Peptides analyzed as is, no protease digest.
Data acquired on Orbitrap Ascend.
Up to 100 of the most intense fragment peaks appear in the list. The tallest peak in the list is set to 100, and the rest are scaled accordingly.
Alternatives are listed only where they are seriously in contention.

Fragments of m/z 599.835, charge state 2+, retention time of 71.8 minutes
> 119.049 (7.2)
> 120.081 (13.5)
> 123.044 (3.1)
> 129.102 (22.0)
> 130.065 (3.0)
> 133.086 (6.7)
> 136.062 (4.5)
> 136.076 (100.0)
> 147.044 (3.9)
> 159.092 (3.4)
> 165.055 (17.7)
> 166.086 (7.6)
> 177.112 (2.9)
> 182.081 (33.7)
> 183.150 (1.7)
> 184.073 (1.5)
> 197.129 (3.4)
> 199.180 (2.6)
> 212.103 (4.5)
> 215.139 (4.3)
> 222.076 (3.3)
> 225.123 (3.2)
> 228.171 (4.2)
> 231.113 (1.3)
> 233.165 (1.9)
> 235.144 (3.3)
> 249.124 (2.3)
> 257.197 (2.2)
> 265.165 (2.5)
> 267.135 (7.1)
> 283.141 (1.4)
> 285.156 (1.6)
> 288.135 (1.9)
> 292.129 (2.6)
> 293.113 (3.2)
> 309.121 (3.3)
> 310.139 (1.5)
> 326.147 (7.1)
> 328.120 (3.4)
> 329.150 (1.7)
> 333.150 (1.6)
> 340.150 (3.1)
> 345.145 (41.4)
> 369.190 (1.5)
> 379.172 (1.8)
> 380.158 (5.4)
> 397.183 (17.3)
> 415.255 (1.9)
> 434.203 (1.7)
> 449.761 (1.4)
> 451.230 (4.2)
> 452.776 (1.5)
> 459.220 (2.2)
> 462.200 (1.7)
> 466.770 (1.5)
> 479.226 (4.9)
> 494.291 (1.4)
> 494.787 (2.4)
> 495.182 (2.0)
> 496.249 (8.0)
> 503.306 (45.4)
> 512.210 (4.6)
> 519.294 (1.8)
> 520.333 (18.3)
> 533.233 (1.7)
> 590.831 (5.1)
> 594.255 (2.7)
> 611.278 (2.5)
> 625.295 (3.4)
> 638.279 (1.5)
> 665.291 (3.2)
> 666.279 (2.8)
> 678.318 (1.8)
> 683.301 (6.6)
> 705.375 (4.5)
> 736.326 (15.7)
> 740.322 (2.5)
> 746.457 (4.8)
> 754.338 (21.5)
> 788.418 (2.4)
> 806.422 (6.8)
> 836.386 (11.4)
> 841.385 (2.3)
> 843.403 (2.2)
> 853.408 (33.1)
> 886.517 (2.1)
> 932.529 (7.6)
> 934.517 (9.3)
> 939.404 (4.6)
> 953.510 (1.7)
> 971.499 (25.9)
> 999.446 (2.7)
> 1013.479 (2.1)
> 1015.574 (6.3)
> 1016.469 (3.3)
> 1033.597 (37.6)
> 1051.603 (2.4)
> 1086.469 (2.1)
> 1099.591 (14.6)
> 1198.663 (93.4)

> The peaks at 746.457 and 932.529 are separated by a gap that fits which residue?
Measured gap 186.072 versus residue mass 186.079: a match to tryptophan (W).

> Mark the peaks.
  166.09 y1
  267.14 y2
  843.40 y6
  971.50 y7
  1099.59 y8
  228.17 b2
  746.46 b6
  932.53 b7
  466.77 b7++
  249.12 y2-H2O
  1015.57 b8-H2O
  590.83 precursor-H2O++
  1198.66 precursor
  120.08 immonium F
  159.09 immonium W

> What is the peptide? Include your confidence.
VKKKFDWTF
How sure: 0.99
Other candidates: none found

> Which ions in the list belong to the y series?
y1, y2, y6, y7 and y8.

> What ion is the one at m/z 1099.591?
The annotation at m/z 1099.591 is y8, which stands for the last 8 residues (KKKFDWTF), charge 1+.

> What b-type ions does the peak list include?
b2, b6 and b7.

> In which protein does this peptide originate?
Proteasome subunit alpha type-6 (PSMA6, P60900), residues 183 to 191.